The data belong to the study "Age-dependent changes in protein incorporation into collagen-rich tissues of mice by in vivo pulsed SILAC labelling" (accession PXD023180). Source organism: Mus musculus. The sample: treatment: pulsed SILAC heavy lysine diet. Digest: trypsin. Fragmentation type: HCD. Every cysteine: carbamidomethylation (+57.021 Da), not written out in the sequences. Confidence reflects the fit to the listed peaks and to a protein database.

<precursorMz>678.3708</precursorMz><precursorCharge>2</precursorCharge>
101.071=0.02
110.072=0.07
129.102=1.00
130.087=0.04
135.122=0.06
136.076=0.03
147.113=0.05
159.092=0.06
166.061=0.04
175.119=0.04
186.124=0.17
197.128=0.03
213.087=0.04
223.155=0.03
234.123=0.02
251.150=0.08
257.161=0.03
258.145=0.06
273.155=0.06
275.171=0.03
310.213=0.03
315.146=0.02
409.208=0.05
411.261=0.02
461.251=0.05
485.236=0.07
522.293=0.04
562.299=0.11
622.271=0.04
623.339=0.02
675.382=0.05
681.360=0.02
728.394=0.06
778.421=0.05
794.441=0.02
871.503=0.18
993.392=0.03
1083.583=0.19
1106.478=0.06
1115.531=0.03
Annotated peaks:
147.113 y1
275.171 y2
461.251 y3
562.299 y4
675.382 y5
871.503 y7
1083.583 y9
273.155 b3
485.236 b5
681.360 b7
794.441 b8
129.102 y1-H2O
130.087 y1-NH3
257.161 y2-H2O
258.145 y2-NH3
310.213 int PVI
409.208 int PDPV
411.261 int PVIT
522.293 int PDPVI
623.339 int PDPVIT
101.071 imm Q
159.092 imm W
Plausible peptides:
- SGKPDPVITWQK (prob. 0.99)
PTMs: none
Backbone bonds with an ion: 7 of 11
From protein: Titin (Ttn, A2ASS6)
Position in protein: 32841-32852
Species: Mus musculus
Termini: one end was not made by the enzyme
Stretches of unproven order: S1-K3, P4-D5, P6-V7